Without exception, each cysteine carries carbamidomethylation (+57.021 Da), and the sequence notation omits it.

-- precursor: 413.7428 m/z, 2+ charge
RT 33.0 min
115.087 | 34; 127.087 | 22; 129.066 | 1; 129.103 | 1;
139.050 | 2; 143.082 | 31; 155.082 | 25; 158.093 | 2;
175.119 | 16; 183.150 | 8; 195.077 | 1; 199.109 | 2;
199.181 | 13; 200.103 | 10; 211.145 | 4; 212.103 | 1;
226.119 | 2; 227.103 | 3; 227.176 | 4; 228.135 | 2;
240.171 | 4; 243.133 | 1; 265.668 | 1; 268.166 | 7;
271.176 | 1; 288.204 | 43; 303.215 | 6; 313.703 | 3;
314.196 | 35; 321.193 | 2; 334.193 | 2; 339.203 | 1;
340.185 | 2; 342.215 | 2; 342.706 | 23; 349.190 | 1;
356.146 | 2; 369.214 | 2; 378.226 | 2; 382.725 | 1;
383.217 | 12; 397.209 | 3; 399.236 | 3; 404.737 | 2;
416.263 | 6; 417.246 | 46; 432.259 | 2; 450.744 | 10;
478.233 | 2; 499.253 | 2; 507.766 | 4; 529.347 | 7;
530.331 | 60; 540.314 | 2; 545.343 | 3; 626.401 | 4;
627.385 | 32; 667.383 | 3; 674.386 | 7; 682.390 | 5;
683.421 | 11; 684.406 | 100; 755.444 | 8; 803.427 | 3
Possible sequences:
1. AAGPLQ[Deamidated]LR (confidence 99%)
Mass error: +0.2 ppm; Explained intensity: 80%; Protein: Proteasome subunit beta type-1 (PSMB1, P20618); Organism: Homo sapiens; Observed mass: 825.471 Da; Stretches of unproven order: none
Annotated peaks:
115.087 | 34 a2; 127.087 | 22 int GP-CO; 129.066 | 1 int AG; 129.103 | 1 n/a;
139.050 | 2 n/a; 143.082 | 31 b2; 155.082 | 25 int GP; 158.093 | 2 y1-NH3;
175.119 | 16 y1; 183.150 | 8 int PL-CO; 195.077 | 1 n/a; 199.109 | 2 n/a;
199.181 | 13 n/a; 200.103 | 10 b3; 211.145 | 4 int PL; 212.103 | 1 n/a;
226.119 | 2 int AGP; 227.103 | 3 n/a; 227.176 | 4 n/a; 228.135 | 2 n/a;
240.171 | 4 n/a; 243.133 | 1 int LQ[Deamidated]; 265.668 | 1 y4^2+; 268.166 | 7 int GPL;
271.176 | 1 y2-NH3; 288.204 | 43 y2; 303.215 | 6 n/a; 313.703 | 3 n/a;
314.196 | 35 y5^2+; 321.193 | 2 n/a; 334.193 | 2 y6-NH3^2+; 339.203 | 1 int AGPL;
340.185 | 2 int PLQ[Deamidated]; 342.215 | 2 n/a; 342.706 | 23 y6^2+; 349.190 | 1 n/a;
356.146 | 2 n/a; 369.214 | 2 n/a; 378.226 | 2 y7^2+; 382.725 | 1 n/a;
383.217 | 12 n/a; 397.209 | 3 int GPLQ[Deamidated]; 399.236 | 3 y3-H2O; 404.737 | 2 p-H2O^2+;
416.263 | 6 n/a; 417.246 | 46 y3; 432.259 | 2 n/a; 450.744 | 10 n/a;
478.233 | 2 n/a; 499.253 | 2 n/a; 507.766 | 4 n/a; 529.347 | 7 n/a;
530.331 | 60 y4; 540.314 | 2 n/a; 545.343 | 3 n/a; 626.401 | 4 n/a;
627.385 | 32 y5; 667.383 | 3 y6-NH3; 674.386 | 7 n/a; 682.390 | 5 n/a;
683.421 | 11 n/a; 684.406 | 100 y6; 755.444 | 8 y7; 803.427 | 3 n/a

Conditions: Sample source (organism): Homo sapiens. Protease for the digest: trypsin. MS2 fragmentation method: HCD.